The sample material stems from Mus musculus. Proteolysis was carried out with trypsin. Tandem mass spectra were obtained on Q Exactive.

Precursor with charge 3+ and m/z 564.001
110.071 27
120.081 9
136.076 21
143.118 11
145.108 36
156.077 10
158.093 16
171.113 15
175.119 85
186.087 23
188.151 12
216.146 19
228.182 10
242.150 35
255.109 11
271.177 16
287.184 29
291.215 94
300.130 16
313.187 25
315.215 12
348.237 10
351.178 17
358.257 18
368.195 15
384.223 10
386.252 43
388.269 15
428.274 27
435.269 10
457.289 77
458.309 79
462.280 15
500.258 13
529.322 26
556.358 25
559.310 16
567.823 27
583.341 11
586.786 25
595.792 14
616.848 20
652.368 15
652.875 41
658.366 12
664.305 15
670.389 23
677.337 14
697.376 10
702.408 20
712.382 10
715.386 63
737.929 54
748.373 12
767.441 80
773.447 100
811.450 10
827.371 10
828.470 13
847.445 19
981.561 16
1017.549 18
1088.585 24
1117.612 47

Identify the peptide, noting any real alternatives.
[iTRAQ4plex]-AAVAVPNRPPDAVLR (very high, 99%)

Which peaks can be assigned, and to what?
175.12 (y1), 458.31 (y4), 670.39 (y6), 384.22 (y7^2+), 567.82 (y10^2+), 652.88 (y12^2+), 702.41 (y13^2+), 737.93 (y14^2+), 216.15 (b1), 287.18 (b2), 386.25 (b3), 457.29 (b4), 556.36 (b5), 462.28 (b8^2+), 616.85 (b11^2+), 652.37 (b12^2+), 158.09 (y1-NH3), 271.18 (y2-NH3), 1117.61 (y10-NH3), 559.31 (y10-NH3^2+), 188.15 (a1), 358.26 (a3), 143.12 (int. AV-CO), 171.11 (int. AV), 242.15 (int. AVA), 677.34 (int. PNRPPD), 145.11 (intact tag)